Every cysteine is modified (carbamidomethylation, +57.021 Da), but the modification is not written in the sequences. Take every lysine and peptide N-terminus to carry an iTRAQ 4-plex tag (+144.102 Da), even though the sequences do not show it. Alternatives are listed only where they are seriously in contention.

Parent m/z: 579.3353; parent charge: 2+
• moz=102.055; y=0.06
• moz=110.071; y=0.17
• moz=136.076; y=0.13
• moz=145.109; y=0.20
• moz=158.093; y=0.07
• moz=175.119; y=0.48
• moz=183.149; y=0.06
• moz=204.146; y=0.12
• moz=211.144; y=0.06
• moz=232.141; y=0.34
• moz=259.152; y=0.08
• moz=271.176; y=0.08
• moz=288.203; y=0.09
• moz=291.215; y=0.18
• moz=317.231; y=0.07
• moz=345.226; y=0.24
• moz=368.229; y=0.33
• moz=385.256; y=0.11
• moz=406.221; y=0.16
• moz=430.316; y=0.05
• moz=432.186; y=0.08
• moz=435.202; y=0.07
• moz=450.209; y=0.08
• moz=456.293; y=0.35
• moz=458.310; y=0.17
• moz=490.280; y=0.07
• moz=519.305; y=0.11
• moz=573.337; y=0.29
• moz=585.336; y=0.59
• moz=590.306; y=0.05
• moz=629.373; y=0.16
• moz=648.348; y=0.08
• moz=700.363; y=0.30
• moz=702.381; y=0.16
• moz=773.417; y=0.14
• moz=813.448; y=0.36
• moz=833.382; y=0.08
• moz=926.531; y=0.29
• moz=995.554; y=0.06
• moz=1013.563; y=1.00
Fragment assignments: y1 +R 175.119; y2 +L 288.203; y3 +P 385.256; y4 +A 456.293; y5 +E 585.336; y6 +D 700.363; y7 +L 813.448; y8 +I 926.531; b1 +S 232.141; b2 +I 345.226; b3 +L 458.310; b4 +D 573.337; b5 +E 702.381; b6 +A 773.417; y1-NH3 158.093; y2-NH3 271.176; y3-NH3 368.229; a1 204.146; a2 317.231; a3 430.316; internal PL-CO 183.149; internal PL 211.144; imm(E) 102.055; cleaved tag 145.109
First choice: SILDEAPLR
Match probability: 99%
Alternative assignments: none
Molecular formula: C48[13C]3H88N13[15N]O16
Calculated mass: 1156.6574 Da
Precursor error: -1.1 ppm
Matched intensity: 66%
Bond coverage: 8 of 8
Neutral mass: 1156.656 Da
Residues whose order the peaks leave open: none

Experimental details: Biological source: Mus musculus. The sample: material: sperm; itraq mix: Cmtm4 knockout and wild type. Digestion protease: trypsin. Spectra were acquired on Q Exactive.